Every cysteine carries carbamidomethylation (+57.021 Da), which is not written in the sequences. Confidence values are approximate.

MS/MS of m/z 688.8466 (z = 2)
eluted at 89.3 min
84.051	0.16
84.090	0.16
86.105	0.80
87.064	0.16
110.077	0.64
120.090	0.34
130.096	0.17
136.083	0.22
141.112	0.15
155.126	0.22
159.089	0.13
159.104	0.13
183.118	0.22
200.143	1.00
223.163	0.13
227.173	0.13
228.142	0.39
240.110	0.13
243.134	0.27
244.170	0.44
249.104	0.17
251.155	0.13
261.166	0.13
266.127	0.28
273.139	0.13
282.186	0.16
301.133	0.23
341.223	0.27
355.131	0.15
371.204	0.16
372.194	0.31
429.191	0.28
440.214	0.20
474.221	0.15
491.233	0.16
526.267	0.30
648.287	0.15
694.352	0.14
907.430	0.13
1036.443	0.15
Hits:
- NLLEAFYHQNK, secure
Modified residues: none
Elemental formula: C63H93N17O18
Precursor mass error: -7.1 ppm
Explained intensity: 32%
Cleavages seen: 5 of 10
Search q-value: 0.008
Precursor neutral mass: 1375.679 Da
Order not shown by the fragments: N1-L2, A5-Y7, H8-Q9, N10-K11
Interpreted peaks: {"261.166": "y2 +NK", "526.267": "y4 +HQ", "907.430": "y7 +AFY", "1036.443": "y8 +E", "228.142": "b2 +NL", "341.223": "b3 +L", "371.204": "y3-H2O", "372.194": "y3-NH3", "200.143": "a2", "429.191": "int(YHQ)"}

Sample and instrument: Conditions of this sample: organism: Helicobacter pylori. Protease: trypsin.